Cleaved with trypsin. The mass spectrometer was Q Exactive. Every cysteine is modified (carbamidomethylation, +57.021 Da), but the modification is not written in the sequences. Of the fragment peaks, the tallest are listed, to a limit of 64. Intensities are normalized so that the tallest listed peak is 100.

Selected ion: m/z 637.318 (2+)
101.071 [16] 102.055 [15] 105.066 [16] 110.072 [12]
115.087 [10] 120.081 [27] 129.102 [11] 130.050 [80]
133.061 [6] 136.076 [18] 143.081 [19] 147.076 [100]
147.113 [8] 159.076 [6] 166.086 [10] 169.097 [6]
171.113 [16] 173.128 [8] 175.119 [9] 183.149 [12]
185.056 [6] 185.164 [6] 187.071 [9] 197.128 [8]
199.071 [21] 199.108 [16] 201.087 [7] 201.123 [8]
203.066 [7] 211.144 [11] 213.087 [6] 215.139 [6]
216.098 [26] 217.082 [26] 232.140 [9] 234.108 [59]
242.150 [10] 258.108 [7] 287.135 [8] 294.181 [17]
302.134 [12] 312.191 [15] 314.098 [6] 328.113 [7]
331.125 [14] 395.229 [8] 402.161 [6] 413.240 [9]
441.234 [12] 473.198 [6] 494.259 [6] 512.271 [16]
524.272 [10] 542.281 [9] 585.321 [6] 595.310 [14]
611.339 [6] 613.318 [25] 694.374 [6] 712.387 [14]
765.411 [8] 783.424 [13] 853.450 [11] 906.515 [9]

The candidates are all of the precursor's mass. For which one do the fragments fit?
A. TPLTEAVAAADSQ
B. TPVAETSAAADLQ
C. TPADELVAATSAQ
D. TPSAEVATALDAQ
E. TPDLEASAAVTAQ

The answer is A, TPLTEAVAAADSQ. Totals of matched b and y ions: 9 for A, 2 for B, 2 for C, 2 for D and 2 for E.

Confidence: very strong, 99%
Peaks accounted for: Q immonium = 101.071; E immonium = 102.055; int(AA-CO) = 115.087; y1-NH3 = 130.050; int(AA) = 143.081; y1 = 147.076; int(AD-CO) = 159.076; a2 = 171.113; int(PL-CO) = 183.149; int(DS-H2O) = 185.056; int(AD) = 187.071; int(LT-H2O) = 197.128; b2 = 199.108; int(EA) = 201.087; int(DS) = 203.066; int(PL) = 211.144; int(LT) = 215.139; y2-H2O = 216.098; y2-NH3 = 217.082; y2 = 234.108; int(AVA) = 242.150; int(AAD) = 258.108; b3-H2O = 294.181; int(TEA) = 302.134; b3 = 312.191; y3-H2O = 331.125; b4-H2O = 395.229; y4-H2O = 402.161; b4 = 413.240; int(PLTE) = 441.234; y5-H2O = 473.198; int(PLTEA) = 512.271; b5-H2O = 524.272; b5 = 542.281; a6 = 585.321; b6-H2O = 595.310; int(PLTEAV) = 611.339; b6 = 613.318; b7-H2O = 694.374; b7 = 712.387; b8-H2O = 765.411; b8 = 783.424